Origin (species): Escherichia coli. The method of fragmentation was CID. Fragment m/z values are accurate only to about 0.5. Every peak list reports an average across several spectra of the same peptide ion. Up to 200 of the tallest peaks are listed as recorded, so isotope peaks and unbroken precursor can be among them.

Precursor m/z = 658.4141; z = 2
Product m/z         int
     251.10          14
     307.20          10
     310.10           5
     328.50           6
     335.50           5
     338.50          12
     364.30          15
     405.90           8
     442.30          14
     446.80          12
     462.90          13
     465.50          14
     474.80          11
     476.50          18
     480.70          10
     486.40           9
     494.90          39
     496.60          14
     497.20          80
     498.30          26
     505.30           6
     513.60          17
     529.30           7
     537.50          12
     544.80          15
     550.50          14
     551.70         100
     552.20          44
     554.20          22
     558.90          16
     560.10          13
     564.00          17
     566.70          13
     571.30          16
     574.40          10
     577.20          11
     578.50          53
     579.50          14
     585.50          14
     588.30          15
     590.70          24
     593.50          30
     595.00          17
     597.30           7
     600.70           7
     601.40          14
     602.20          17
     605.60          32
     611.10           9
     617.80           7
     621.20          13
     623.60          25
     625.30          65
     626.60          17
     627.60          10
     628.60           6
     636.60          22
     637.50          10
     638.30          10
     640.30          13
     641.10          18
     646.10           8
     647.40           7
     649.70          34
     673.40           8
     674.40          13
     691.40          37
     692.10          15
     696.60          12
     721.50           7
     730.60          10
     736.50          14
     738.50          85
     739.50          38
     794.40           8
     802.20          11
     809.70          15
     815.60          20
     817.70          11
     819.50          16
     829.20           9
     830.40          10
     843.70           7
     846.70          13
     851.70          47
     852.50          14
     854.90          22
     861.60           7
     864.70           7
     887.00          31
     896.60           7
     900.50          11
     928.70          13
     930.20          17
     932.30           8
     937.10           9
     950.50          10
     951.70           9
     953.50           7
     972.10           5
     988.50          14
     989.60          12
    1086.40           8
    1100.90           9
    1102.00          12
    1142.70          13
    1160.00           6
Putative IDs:
  TIIHLLKPQPR (almost certain, 99%)
Modifications: none
Chemical formula: C61H106N18O14
Theoretical neutral mass: 1314.8136 Da
Intensity explained: 36%
Backbone bonds with an ion: 6 of 10
Source protein: Type I restriction enzyme EcoKI methylase subunit (hsdM, P08957)
Residues: 158-168
Annotated peaks: y9^2 (551.70) | y6 (738.50) | y4 (497.20) | y5 (625.30) | b5 (578.50) | y7 (851.70) | y8^2 (494.90) | y6 iso1 (739.50) | b6 (691.40) | p-18^2 (649.70) | y4 iso1 (498.30) | b7 (819.50) | y8 (988.50) | b5 iso1 (579.50) | b6-18 (673.40) | y6-17 (721.50) | b3-18 (310.10)